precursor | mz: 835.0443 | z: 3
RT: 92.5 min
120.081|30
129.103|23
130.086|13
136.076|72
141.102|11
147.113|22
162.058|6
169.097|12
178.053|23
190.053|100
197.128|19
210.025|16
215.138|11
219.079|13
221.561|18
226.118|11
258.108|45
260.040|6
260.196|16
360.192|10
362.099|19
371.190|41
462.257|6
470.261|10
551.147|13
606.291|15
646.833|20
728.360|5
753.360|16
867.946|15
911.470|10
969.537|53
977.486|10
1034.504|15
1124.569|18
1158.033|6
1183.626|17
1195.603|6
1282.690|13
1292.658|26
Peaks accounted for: 147.113 (y_1) | 260.196 (y_2) | 606.291 (y_5) | 753.360 (y_6) | 867.946 (y_14(2+)) | 911.470 (y_15(2+)) | 1034.504 (y_17(2+)) | 190.053 (b_1) | 551.147 (b_4) | 129.103 (y_1-H2O) | 130.086 (y_1-NH3) | 162.058 (a_1) | 219.079 (internal MS) | 226.118 (internal PQ) | 362.099 (internal DMD) | 120.081 (immonium F) | 136.076 (immonium Y)
What it could be: {"[Acetyl]-M[Oxidation]DMDMSPLRPQNYLFGC[Carbamidomethyl]ELK": 0.55, "[Acetyl]-MDM[Oxidation]DMSPLRPQNYLFGC[Carbamidomethyl]ELK": 0.35}

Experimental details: Sample: Homo sapiens. Recorded for this sample: material: colon tissue; method: LC-MS/MS, Q Exactive HF. Fragmentation | HCD.